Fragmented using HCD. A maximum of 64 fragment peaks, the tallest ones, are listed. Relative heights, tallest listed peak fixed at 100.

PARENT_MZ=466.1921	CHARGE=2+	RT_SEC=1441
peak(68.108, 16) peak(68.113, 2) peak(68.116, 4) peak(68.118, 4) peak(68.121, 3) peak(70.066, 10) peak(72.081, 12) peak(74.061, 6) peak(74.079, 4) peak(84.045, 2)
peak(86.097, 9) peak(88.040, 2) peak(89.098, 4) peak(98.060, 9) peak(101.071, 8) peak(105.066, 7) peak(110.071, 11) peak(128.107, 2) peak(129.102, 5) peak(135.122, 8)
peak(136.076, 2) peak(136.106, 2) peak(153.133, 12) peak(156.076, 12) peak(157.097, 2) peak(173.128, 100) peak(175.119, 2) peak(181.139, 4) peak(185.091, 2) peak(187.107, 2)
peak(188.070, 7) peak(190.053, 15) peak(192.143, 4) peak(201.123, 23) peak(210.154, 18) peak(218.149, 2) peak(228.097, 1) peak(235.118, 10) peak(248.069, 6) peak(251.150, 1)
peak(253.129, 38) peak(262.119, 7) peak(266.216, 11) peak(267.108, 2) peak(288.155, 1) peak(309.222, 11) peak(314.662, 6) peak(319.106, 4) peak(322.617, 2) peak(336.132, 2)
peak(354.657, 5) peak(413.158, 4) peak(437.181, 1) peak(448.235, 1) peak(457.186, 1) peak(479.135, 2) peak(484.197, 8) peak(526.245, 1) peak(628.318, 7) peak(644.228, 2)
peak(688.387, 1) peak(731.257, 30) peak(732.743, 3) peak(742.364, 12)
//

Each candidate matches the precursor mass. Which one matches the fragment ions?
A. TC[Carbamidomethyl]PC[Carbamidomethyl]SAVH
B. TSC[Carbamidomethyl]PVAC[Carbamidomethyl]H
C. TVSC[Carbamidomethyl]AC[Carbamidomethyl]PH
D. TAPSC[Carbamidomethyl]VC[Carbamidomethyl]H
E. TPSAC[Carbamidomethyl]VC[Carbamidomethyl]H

C
Series b and y, matched ions: 1 for A, 1 for B, 9 for C, 1 for D and 1 for E.

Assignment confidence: 99%
Annotation: imm(P) (70.066), imm(V) (72.081), a1 (74.061), imm(H) (110.071), y1 (156.076), a2 (173.128), int. VS (187.107), b2 (201.123), y2-H2O (235.118), int. SC[Carbamidomethyl] (248.069), y2 (253.129), b3 (288.155), int. SC[Carbamidomethyl]A (319.106), y5 2+ (322.617), y3 (413.158), precursor-H2O 2+ (457.186), int. SC[Carbamidomethyl]AC[Carbamidomethyl] (479.135), y4 (484.197), y5 (644.228), y6 (731.257)